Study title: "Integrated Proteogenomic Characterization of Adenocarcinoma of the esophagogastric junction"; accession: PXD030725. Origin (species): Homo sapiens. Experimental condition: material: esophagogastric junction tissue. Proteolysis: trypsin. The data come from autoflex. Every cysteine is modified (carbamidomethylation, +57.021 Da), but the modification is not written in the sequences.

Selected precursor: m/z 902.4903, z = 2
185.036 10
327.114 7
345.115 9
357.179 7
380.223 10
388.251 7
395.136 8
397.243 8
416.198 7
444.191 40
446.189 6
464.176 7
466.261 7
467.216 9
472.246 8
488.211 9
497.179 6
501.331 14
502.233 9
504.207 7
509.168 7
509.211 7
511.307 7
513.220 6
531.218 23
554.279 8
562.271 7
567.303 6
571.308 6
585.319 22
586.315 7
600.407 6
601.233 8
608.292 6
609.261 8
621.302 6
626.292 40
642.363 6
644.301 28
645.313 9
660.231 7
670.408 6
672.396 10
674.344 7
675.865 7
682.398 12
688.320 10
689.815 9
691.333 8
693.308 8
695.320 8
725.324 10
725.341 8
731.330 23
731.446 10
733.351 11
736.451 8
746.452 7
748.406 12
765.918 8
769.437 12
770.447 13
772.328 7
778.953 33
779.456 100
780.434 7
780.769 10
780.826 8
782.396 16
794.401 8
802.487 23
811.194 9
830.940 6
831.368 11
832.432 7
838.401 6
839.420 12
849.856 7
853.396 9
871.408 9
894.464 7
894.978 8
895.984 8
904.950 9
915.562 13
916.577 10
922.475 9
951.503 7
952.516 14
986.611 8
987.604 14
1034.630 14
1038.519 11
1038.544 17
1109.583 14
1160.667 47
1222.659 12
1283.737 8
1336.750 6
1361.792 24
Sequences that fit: {"CSPVSISSALAMVLLGAK": "99%"}
Molecular formula: C78H138N20O24S2; Calculated monoisotopic mass: 1802.9634 Da; Cleavages seen: 13 of 17; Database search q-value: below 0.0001; Protein match: Serpin B9 (SERPINB9, P50453); Protein's organism: Homo sapiens; Neutral mass: 1802.966 Da; Cleavage: one end was not made by the enzyme; Order not shown by the fragments: C1-S2, L15-K18
Marked peaks: {"y4": 388.251, "y5": 501.331, "y6": 600.407, "y7": 731.446, "y8": 802.487, "y9": 915.562, "y10": 986.611, "y12": 1160.667, "y16++": 778.953, "b3": 345.115, "b4": 444.191, "b5": 531.218, "b6": 644.301, "b7": 731.330, "y14-NH3++": 672.396, "y16-NH3++": 770.447, "b3-H2O": 327.114, "b5-H2O": 513.220, "b6-H2O": 626.292, "b9-H2O": 871.408, "internal PVSI": 397.243, "internal PVSISS": 571.308}